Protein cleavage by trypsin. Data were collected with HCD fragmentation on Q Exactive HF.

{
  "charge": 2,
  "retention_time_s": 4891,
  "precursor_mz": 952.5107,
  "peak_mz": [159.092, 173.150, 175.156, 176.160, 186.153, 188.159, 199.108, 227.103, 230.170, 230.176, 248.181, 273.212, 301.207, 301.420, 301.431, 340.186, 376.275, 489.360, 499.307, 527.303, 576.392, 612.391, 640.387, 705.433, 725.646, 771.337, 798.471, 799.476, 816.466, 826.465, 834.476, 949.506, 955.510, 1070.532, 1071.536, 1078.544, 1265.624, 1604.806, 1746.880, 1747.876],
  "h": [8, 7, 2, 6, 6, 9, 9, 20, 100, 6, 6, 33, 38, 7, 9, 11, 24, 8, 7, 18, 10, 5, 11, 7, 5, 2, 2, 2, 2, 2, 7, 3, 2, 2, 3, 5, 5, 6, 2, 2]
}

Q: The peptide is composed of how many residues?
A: Peptide length = 12 residues.

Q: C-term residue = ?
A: It is lysine (K).

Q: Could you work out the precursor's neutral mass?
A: Subtract 1.00728 from the m/z and multiply the result by 2: 1903.007 Da.

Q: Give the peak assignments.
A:
- 230.170: tag ion
- 301.207: b1+
- 273.212: a1+
- 376.275: y1+
- 227.103: PE internal
- 527.303: b3+
- 640.387: b4+
- 340.186: PEL internal
- 576.392: y3+
- 199.108: PE-CO internal
- 489.360: y2+
- 159.092: Imm-W
- 499.307: a3+
- 834.476: y5+
- 705.433: y4+
- 612.391: a4+
- 1078.544: y7+
- 1071.536: b7+ isotope
- 949.506: y6+
- 955.510: b6+
- 1070.532: b7+
- 816.466: y5-H2O+
- 826.465: b5+
- 798.471: a5+

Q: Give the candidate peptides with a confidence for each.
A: (+229.16)-APELWEDEESLK(+229.16) (prob. 0.99)

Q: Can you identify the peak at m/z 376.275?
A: m/z 376.275 is due to y1+, that is, the last residue (K), charge 1+.

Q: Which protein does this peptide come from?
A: Receptor-type tyrosine-protein phosphatase N2 (Ptprn2, P80560), residues 464 to 475.

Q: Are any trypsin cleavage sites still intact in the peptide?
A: Zero missed sites.